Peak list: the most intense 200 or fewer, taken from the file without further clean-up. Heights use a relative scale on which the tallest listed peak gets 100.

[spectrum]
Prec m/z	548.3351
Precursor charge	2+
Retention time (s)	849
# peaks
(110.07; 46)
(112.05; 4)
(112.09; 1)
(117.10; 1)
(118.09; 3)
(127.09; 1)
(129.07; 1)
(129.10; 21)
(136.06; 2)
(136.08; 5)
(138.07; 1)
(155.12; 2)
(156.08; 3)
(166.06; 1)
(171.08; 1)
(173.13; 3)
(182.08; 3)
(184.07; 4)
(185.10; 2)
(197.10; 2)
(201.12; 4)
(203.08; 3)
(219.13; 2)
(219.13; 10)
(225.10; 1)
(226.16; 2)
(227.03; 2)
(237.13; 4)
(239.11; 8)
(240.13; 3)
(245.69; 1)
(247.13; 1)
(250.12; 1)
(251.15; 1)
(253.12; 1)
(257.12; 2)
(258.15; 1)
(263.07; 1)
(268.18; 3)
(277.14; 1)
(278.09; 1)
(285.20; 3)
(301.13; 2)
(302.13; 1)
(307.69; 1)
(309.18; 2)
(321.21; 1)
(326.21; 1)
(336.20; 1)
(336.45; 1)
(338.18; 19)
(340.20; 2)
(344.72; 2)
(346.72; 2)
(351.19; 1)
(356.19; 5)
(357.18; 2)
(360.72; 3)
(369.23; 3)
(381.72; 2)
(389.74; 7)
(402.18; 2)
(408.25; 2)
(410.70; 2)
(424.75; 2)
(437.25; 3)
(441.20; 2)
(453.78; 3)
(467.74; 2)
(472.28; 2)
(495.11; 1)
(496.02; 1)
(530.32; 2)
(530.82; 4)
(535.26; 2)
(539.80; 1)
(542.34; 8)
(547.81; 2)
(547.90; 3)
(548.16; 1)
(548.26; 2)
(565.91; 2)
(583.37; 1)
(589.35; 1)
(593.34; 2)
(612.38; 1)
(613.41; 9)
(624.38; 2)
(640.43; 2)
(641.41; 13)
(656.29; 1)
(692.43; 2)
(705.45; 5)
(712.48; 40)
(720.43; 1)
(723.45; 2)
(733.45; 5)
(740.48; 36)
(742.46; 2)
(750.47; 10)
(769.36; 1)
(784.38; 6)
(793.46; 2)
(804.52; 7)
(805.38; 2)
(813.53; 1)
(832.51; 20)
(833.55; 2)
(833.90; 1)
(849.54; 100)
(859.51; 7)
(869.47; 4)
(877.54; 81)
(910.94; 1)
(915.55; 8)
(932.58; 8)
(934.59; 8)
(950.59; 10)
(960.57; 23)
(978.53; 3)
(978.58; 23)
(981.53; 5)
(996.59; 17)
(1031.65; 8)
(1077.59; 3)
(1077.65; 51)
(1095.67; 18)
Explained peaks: {"110.07": "imm. H", "112.09": "imm. R-NH3", "118.09": "y1+", "201.12": "y2-H2O+", "219.13": "y2+", "268.18": "b2-NH3+", "285.20": "b2+", "321.21": "b5++", "336.20": "internal VVH", "338.18": "y3-H2O+", "356.19": "y3+", "437.25": "y4-H2O+", "542.34": "b4+", "613.41": "a5+", "624.38": "b5-NH3+", "641.41": "b5+", "712.48": "a6+", "723.45": "b6-NH3+", "740.48": "b6+", "793.46": "y7-H2O+", "849.54": "a7+", "877.54": "b7+", "950.59": "a8+", "960.57": "b8-H2O+", "978.58": "b8+", "1095.67": "p+"}
First choice: KRKEVVHTV
Posterior probability: 99%
Intensity explained: 56%; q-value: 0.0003; Species: Homo sapiens; Observed mass: 1094.656 Da; Residues the ladder does not order: K1-R2, K3-E4

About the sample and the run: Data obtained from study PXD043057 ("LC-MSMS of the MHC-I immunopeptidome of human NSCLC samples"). The sample is from Homo sapiens. Conditions of this sample: material: lung tumor tissue; clinical group: non-small cell lung carcinoma; extract: MHC class I immunoprecipitation (W6/32), eluted peptides. Sample preparation did not include digestion with a protease. Mass spectrometer: orbitrap.